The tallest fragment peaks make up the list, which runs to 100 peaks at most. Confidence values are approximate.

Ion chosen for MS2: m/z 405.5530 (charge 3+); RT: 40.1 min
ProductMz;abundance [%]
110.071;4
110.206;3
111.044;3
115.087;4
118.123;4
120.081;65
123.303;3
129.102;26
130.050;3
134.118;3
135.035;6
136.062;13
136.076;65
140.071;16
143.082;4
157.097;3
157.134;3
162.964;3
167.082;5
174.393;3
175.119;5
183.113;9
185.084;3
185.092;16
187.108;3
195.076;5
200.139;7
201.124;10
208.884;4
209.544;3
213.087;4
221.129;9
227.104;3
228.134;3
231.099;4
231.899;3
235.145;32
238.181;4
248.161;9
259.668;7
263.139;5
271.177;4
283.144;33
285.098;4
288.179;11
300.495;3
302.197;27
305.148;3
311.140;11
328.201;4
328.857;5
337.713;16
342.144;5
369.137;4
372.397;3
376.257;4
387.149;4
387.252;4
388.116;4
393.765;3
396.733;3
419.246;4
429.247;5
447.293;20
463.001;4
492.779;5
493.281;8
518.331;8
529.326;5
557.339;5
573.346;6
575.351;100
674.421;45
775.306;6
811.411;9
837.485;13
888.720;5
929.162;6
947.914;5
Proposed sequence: ETFYVGAAKTK
Conf.: 0.99
Alternatives: nothing close
Calculated mass: 1213.6343 Da; Precursor error: +2.4 ppm; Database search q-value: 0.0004; Organism: Homo sapiens; Neutral mass: 1213.637 Da
Peak identities: 115.087 = AA-CO internal; 120.081 = imm. F; 129.102 = y1-H2O; 136.076 = imm. Y; 143.082 = AA internal; 157.097 = VG internal; 200.139 = AK internal; 213.087 = b2-H2O; 228.134 = VGA internal; 231.099 = b2; 235.145 = YV-CO internal; 248.161 = y2; 259.668 = y5++; 263.139 = YV internal; 271.177 = AAK internal; 283.144 = FY-CO internal; 288.179 = y6++; 311.140 = FY internal; 328.857 = y9+++; 337.713 = y7++; 376.257 = y3; 419.246 = y8++; 447.293 = y4; 492.779 = y9++; 518.331 = y5; 557.339 = y6-H2O; 575.351 = y6; 674.421 = y7; 837.485 = y8

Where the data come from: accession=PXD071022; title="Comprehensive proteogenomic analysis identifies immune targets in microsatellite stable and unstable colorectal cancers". Origin (species): Homo sapiens. Experimental condition: material: primary tumor tissue (colon); clinical group: colorectal adenocarcinoma; extract: HLA class I peptides (W6/32 immunoprecipitation). These are peptides measured without any protease digest. Mass spectrometer used: Orbitrap Ascend.